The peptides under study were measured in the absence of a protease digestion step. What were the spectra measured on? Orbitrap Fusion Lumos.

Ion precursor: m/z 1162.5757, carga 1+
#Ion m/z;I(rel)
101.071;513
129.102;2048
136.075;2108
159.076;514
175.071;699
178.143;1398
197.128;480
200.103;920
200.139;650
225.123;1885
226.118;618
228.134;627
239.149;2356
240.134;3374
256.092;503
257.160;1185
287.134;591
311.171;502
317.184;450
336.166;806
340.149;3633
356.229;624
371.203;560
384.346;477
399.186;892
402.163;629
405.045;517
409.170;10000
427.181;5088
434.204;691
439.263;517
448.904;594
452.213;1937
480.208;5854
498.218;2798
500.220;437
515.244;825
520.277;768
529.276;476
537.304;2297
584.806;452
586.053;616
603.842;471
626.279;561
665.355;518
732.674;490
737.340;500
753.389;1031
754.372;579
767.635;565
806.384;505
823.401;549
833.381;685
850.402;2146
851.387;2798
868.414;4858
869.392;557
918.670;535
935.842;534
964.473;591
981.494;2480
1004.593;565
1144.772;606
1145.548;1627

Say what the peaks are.
- 101.071: imm(Q)
- 136.075: imm(Y)
- 159.076: internal SA
- 197.128: a2
- 200.103: internal AQ
- 200.139: internal NL-CO
- 225.123: b2
- 228.134: internal NL
- 257.160: internal QK
- 287.134: internal SAQ
- 340.149: b3
- 356.229: internal KNL
- 371.203: internal QKN
- 399.186: a4
- 402.163: internal DSAQ
- 427.181: b4
- 480.208: b5-H2O
- 498.218: b5
- 537.304: y4
- 626.279: b6
- 665.355: y5
- 737.340: b7-NH3
- 754.372: b7
- 850.402: b8-H2O
- 851.387: b8-NH3
- 868.414: b8
- 964.473: b9-NH3
- 981.494: b9
- 1145.548: parent-NH3

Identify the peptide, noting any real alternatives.
(-17.03)-QLDSAQKNLY (secure)

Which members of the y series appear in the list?
y4 and y5.

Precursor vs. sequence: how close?
+1.6 ppm, based on a calculated m/z of 1162.5739.

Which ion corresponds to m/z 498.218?
That peak, m/z 498.218, is b5: the first 5 residues (QLDSA), charge 1+.

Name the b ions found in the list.
b2, b3, b4, b5, b6, b7, b8 and b9.